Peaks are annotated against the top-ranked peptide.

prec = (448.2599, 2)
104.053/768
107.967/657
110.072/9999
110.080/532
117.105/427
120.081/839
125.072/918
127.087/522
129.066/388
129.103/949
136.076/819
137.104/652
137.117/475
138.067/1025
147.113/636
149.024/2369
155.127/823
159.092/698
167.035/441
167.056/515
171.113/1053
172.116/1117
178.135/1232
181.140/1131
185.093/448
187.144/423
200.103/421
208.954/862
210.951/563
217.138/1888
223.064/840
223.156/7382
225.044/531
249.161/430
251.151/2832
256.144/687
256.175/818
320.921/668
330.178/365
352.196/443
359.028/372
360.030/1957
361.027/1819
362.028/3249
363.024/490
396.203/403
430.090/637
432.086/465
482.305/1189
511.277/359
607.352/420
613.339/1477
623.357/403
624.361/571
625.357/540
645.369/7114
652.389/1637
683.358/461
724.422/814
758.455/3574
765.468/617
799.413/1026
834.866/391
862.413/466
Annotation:
110.07: imm H
136.08: imm Y
181.14: y1
223.16: a2
251.15: b2
352.20: y3-NH3
396.20: b3-H2O
482.31: y4
645.37: y5
758.46: y6
Rank 1: HIYLSTR[+6.0201]
How sure: 95%
Modified residues: a heavy SILAC label on R7
Monoisotopic mass: 894.5019 Da
Error: +3.8 ppm
Explained intensity: 44%
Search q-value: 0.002
From protein: NADH-cytochrome b5 reductase 1 (CYB5R1, Q9UHQ9)
Protein positions: 82-88
Species: Homo sapiens
Neutral mass: 894.505 Da

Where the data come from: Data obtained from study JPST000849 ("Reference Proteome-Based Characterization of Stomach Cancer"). The analysed material came from Homo sapiens. The proteins underwent trypsin digestion. Fragmentation by HCD; spectra measured on Q Exactive.